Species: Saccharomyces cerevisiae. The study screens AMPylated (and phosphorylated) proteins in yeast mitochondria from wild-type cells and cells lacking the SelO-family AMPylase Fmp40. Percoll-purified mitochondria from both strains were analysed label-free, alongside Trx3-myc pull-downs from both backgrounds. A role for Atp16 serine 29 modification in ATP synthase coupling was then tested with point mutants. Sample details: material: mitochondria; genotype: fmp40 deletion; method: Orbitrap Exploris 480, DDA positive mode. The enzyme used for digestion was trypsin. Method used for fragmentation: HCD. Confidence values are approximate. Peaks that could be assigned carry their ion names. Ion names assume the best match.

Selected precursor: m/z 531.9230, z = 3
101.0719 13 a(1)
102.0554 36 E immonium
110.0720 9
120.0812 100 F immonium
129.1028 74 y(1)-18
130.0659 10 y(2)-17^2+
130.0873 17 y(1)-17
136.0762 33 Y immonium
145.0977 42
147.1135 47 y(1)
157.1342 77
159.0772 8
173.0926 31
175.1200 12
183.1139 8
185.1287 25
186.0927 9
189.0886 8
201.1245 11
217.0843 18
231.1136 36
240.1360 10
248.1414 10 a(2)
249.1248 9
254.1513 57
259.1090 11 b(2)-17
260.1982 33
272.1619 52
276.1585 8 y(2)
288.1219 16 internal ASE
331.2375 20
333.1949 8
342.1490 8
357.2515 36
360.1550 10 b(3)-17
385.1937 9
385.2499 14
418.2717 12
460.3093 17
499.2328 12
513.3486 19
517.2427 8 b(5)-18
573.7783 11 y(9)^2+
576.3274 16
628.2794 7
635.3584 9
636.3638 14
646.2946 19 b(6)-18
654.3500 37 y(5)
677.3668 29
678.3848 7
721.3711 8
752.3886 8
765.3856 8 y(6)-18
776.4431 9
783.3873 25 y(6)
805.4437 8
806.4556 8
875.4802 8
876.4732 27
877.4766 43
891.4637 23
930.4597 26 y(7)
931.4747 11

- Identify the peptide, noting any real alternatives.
  QFTASEFESYKEK [99%]

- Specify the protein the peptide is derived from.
  Mitochondrial 2-methylisocitrate lyase ICL2 (ICL2, Q12031), residues 347 to 359.

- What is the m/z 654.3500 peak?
  The signal at m/z 654.3500 is annotated y(5): the last 5 residues (SYKEK), charge 1+.